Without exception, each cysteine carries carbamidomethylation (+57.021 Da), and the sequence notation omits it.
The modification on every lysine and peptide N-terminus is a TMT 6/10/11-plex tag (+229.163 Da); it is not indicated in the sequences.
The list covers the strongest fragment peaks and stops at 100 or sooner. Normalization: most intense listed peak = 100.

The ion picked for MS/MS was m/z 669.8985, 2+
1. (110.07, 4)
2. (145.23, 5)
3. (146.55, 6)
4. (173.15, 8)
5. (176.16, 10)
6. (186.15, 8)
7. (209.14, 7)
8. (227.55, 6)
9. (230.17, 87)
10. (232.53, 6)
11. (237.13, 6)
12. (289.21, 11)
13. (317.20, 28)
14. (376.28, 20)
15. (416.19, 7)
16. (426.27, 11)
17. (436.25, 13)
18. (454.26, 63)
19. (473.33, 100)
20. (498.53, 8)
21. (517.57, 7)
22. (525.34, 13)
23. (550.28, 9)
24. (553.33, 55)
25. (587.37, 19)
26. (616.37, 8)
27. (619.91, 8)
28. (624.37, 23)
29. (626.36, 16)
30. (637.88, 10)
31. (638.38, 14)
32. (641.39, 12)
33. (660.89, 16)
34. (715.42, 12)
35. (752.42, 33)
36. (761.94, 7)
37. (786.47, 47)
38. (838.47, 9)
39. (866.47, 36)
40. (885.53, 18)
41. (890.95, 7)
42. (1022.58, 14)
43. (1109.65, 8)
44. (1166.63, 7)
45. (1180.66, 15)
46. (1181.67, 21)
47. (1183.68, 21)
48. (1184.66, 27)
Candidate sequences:
* SHVAQNPK, high
Modifications: only the fixed ones; Monoisotopic mass: 1337.7821 Da; Mass error: +0.2 ppm; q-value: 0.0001; Taxon: Mus musculus; Precursor neutral mass: 1337.782 Da; Order not fixed by the main ion series: none
Identified fragments: 110.07 [imm H]; 209.14 [internal HV-CO]; 230.17 [cleaved tag]; 237.13 [internal HV]; 289.21 [a1]; 317.20 [b1]; 376.28 [y1]; 426.27 [a2]; 436.25 [b2-H2O]; 454.26 [b2]; 473.33 [y2]; 525.34 [a3]; 553.33 [b3]; 587.37 [y3]; 624.37 [b4]; 660.89 [parent-H2O++]; 752.42 [b5]; 786.47 [y5]; 838.47 [a6]; 866.47 [b6]; 885.53 [y6]

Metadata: The study's record names Homo sapiens and Mus musculus. Sample conditions: method: TMT isobaric labelling, high pH reversed-phase fractionation, nanoLC-MS/MS DDA; fraction: fraction 11. Proteolytic enzyme: trypsin. MS2 fragmentation method: HCD.